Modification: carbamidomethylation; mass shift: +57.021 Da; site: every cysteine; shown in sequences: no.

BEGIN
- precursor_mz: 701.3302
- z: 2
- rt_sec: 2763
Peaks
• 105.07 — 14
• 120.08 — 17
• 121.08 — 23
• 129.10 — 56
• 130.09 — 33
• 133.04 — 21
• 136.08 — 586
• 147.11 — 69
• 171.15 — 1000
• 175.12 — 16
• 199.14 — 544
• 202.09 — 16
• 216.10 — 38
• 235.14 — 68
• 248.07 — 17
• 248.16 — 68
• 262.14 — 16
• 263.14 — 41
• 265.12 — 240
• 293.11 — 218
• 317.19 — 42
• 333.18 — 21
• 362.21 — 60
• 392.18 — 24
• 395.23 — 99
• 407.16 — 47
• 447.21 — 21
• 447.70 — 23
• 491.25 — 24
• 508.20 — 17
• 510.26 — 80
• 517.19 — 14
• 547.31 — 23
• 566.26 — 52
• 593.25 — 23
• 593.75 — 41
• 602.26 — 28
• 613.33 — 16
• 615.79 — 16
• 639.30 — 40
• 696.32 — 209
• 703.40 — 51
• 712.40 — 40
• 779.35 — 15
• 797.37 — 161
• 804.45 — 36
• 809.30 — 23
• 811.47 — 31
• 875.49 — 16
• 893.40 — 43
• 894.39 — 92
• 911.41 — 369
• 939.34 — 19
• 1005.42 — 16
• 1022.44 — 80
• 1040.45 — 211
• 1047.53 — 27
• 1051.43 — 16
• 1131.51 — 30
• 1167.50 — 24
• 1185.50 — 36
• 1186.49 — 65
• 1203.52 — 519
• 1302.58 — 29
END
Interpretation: VVYENTGEDFTK
Reliability: very strong, 99%
Modifications: none; Molecular formula: C62H92N14O23; Precursor mass error: -0.1 ppm; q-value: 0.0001; Precursor neutral mass: 1400.646 Da
Labelled peaks: 147.11 y1+ | 248.16 y2+ | 395.23 y3+ | 510.26 y4+ | 639.30 y5+ | 696.32 y6+ | 797.37 y7+ | 911.41 y8+ | 1040.45 y9+ | 1203.52 y10+ | 602.26 y10++ | 1302.58 y11+ | 199.14 b2+ | 362.21 b3+ | 491.25 b4+ | 129.10 y1-H2O+ | 130.09 y1-NH3+ | 779.35 y7-H2O+ | 893.40 y8-H2O+ | 894.39 y8-NH3+ | 447.21 y8-H2O++ | 447.70 y8-NH3++ | 1022.44 y9-H2O+ | 1185.50 y10-H2O+ | 1186.49 y10-NH3+ | 593.25 y10-H2O++ | 593.75 y10-NH3++ | 171.15 a2+ | 216.10 int. NT | 235.14 int. VY-CO | 263.14 int. VY | 265.12 int. YE-CO | 293.11 int. YE | 392.18 int. VYE | 407.16 int. YEN | 508.20 int. YENT | 120.08 F immonium | 136.08 Y immonium

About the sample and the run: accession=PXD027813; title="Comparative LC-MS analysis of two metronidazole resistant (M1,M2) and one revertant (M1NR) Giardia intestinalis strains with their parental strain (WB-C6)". The sample material stems from Giardia lamblia ATCC 50803. Sample conditions: material: trophozoite cells; medium: TYI-S-33; strain: WB-C6; genotype: parental, metronidazole sensitive. Protein digestion was performed with trypsin. The instrument was Q Exactive Plus, and the fragmentation method was HCD.